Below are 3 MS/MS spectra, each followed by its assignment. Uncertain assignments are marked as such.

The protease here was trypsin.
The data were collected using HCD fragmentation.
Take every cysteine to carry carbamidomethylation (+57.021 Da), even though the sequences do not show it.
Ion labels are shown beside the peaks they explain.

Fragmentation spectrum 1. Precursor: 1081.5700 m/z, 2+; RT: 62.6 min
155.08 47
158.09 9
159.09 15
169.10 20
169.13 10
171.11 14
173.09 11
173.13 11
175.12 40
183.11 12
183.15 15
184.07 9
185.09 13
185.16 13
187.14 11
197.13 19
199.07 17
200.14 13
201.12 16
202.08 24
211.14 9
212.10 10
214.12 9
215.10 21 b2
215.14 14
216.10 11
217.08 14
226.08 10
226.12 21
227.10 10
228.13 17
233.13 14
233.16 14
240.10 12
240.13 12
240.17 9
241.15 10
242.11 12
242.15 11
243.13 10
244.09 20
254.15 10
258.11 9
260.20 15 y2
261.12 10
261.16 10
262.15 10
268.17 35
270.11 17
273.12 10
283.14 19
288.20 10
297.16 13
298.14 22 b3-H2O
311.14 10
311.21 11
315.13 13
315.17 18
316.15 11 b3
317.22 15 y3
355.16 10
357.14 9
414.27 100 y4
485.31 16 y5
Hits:
1. VDTASNLFTTITVNEAAPGLK 50%
2. LSAVREAFFRGGGGGSLPDLR 5%
3. other 45%

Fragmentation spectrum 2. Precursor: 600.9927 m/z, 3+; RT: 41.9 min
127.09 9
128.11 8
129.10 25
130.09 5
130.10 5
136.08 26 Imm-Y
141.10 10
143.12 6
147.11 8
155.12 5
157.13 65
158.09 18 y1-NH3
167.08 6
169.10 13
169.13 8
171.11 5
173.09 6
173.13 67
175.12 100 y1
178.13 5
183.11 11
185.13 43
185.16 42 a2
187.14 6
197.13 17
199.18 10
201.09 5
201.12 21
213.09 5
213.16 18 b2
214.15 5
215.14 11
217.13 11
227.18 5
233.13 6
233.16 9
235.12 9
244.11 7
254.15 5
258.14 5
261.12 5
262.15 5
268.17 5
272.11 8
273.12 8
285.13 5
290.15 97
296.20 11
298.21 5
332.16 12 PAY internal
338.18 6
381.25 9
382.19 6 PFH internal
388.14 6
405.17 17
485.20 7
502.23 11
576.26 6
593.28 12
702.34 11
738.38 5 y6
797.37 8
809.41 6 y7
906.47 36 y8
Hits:
1. VLISTPFHPAYVTAER 65%
2. other 35%

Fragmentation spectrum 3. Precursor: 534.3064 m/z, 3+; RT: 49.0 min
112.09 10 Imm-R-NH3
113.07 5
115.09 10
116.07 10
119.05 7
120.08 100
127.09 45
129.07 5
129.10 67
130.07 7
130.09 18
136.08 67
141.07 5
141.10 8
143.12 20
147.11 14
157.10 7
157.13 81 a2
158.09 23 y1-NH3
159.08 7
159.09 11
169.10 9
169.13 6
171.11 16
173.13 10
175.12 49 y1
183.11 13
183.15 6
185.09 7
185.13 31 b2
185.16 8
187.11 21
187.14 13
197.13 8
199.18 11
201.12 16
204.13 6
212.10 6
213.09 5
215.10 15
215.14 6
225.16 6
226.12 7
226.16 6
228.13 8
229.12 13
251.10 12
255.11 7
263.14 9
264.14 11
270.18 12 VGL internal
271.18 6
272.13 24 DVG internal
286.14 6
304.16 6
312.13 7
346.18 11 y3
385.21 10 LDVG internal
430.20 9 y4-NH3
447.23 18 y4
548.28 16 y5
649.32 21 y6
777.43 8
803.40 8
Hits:
1. ALLDVGLIRTTTGNR selected as M+1 75%
2. other 25%